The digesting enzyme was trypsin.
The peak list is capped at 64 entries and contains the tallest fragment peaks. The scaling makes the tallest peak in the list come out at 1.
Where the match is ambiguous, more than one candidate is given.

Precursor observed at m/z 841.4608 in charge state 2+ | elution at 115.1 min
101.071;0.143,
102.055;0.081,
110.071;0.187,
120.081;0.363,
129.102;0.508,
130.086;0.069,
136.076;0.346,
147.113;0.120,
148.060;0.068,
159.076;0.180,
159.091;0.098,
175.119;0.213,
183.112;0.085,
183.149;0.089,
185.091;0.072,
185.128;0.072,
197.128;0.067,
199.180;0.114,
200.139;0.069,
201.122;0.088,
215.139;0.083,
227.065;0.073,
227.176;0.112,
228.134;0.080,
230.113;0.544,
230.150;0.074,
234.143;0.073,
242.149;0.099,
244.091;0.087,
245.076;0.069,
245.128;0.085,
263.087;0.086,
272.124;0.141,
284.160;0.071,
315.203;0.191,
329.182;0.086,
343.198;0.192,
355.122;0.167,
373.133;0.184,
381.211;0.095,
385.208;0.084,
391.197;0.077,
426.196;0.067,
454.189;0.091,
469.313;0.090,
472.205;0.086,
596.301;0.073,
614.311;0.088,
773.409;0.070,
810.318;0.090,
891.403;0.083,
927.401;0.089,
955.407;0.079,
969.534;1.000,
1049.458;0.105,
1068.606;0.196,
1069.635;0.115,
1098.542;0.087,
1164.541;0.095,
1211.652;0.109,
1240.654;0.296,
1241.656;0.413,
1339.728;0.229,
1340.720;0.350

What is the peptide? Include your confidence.
1) TGAIVD[+57.0215]VPVGEELLGR | high, 90%

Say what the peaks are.
969.534 y9, 230.113 b3, 1241.656 y11 13C, 1340.720 y12 13C, 1240.654 y11, 1339.728 y12, 175.119 y1, 1068.606 y10, 343.198 b4, 315.203 a4, 159.076 b2, 242.149 int. GAI, 614.311 b6, 385.208 int. IVD[+57.0215], 102.055 imm(E), 596.301 b6-H2O, 773.409 y7

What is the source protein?
ATP synthase F(1) complex subunit alpha, mitochondrial (Atp5f1a, Q03265), residues 134 to 149.

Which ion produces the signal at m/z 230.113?
The annotation at m/z 230.113 is b3, which stands for the first 3 residues (TGA), charge 1+.

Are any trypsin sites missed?
None were missed.